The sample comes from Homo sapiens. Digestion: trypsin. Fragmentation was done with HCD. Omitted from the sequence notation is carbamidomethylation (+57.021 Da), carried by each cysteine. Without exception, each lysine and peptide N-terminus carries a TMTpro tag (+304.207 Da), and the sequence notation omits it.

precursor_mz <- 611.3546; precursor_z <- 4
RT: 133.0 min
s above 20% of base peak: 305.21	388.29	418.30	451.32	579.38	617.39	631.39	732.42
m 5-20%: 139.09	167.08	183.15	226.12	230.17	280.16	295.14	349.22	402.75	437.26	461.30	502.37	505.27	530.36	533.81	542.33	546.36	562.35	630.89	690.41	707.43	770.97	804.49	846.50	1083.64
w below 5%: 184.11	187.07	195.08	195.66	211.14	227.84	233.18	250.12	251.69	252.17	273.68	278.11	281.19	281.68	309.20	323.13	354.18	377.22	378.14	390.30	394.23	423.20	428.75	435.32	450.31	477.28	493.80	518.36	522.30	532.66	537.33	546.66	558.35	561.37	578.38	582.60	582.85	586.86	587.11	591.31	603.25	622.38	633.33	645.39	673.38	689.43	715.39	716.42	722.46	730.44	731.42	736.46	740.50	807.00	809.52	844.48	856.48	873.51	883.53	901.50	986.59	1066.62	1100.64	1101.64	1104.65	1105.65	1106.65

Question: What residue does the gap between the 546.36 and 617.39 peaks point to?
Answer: A gap of 71.03 fits alanine (A), residue mass 71.04.

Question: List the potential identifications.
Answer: LQADPKPIS(ph)PQQK
Estimated confidence: 99%

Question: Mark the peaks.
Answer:
int PI-CO	183.15
int AD	187.07
int PI	211.14
int PQ	226.12
y2-NH3++	281.68
whole tag	305.21
int PQQ	354.18
int PIS(ph)	378.14
a1	390.30
y4-NH3++	394.23
y4++	402.75
b1	418.30
y5-H3PO4++	437.26
y1	451.32
y6-H3PO4++	493.80
int PK-CO	502.37
a2	518.36
int PK	530.36
y7-H3PO4++	542.33
b2	546.36
y2-H2O	561.37
y2-NH3	562.35
y2	579.38
precursor-H3PO4++++	586.86
precursor-H3PO4++++ isotope	587.11
y7++	591.31
int PIS(ph)PQ	603.25
b3	617.39
b6-H2O++	622.38
b6++	631.39
int DPK	645.39
y3-H2O	689.43
y3-NH3	690.41
y3	707.43
b4-NH3	715.39
int ADPK	716.42
b4	732.42
b8++	736.46
int PKPI	740.50
b9-H3PO4++	770.97
y4	804.49
y9-H3PO4++	807.00
y5-H3PO4	873.51
b11-H3PO4++	883.53
y6-H3PO4	986.59
y7-H3PO4	1083.64

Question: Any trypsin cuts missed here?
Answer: No, none.

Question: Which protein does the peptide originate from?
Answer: Protein cordon-bleu (COBL, O75128), residues 807 to 819.